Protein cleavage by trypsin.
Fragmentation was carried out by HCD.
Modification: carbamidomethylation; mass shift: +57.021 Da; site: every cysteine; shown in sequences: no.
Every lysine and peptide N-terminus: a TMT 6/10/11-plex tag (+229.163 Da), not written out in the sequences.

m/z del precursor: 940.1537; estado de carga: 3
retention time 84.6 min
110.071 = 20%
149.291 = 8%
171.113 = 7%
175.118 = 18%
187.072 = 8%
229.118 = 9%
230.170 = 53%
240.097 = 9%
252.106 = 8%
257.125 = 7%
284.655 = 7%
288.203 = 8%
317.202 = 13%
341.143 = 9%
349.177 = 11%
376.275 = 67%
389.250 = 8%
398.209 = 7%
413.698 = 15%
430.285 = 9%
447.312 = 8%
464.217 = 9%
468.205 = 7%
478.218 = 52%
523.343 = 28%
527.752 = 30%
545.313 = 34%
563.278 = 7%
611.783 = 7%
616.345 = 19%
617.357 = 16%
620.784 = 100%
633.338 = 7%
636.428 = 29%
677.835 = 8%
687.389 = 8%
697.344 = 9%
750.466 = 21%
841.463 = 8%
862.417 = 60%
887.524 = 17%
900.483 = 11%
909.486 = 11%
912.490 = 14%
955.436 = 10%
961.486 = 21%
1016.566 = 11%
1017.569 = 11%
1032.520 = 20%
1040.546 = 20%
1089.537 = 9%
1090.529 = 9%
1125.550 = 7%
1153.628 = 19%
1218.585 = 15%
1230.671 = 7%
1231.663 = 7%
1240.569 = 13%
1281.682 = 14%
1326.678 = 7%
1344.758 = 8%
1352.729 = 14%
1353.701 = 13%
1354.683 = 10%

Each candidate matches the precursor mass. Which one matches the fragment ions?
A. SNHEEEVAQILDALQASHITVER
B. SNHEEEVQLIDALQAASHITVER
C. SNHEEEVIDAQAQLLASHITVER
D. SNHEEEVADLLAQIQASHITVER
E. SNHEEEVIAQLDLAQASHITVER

D, sequence SNHEEEVADLLAQIQASHITVER.

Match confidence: 99%
Ions assigned:
110.07,imm. H
175.12,y1
230.17,tag ion
284.66,b3^2
317.20,b1
349.18,b4^2
413.70,b5^2
478.22,b6^2
527.75,b7^2
563.28,b8^2
611.78,b9-H2O^2
617.36,y5
620.78,b9^2
697.34,b4
912.49,y8
955.44,b6
1040.55,y9
1153.63,y10
1240.57,b9
1281.68,y11
1352.73,y12